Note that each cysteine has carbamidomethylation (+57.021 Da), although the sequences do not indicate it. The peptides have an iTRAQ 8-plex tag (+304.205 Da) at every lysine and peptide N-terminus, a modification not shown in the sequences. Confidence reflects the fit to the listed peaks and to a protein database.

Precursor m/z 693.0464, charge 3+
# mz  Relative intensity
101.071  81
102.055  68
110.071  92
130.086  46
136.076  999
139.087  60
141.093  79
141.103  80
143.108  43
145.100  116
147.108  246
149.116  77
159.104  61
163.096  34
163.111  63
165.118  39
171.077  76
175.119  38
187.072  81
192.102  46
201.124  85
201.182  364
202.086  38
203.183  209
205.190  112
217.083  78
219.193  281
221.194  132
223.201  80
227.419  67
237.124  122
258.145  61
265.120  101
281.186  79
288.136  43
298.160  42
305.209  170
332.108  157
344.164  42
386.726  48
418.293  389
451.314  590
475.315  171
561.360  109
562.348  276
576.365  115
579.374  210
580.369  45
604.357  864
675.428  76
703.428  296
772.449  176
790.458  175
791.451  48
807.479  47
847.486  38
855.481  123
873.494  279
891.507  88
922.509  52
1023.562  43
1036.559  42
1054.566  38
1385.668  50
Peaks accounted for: {"101.071": "Imm-Q", "102.055": "Imm-E", "136.076": "Imm-Y", "187.072": "int. GE", "217.083": "int. TD", "305.209": "whole tag", "332.108": "int. TDD", "418.293": "b1", "451.314": "y1", "475.315": "b2", "561.360": "y2-H2O", "562.348": "y2-NH3", "576.365": "a3", "579.374": "y2", "604.357": "b3", "675.428": "y3-NH3", "703.428": "b4", "772.449": "b5-H2O", "790.458": "b5", "807.479": "y4", "873.494": "b6-H2O", "891.507": "b6", "922.509": "y5", "1023.562": "y6", "1036.559": "b7-H2O", "1054.566": "b7", "1385.668": "b10"}
Peptide: LGEVSTYTDDLQK (almost certain, 99%)
Molecular formula: C77[13C]14H149N21[15N]2O31
Calculated monoisotopic mass: 2076.1200 Da
Mass error: -1.3 ppm
Intensity explained: 63%
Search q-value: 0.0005
Observed mass: 2076.117 Da

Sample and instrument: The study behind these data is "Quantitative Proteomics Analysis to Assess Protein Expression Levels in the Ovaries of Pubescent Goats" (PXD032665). Organism of origin: Capra hircus. Sample details: strain: Anhui white goat; material: ovary; itraq mix: prepubertal and pubertal ovaries. Digestion of the proteins employed trypsin. For these measurements the instrument was Q Exactive HF.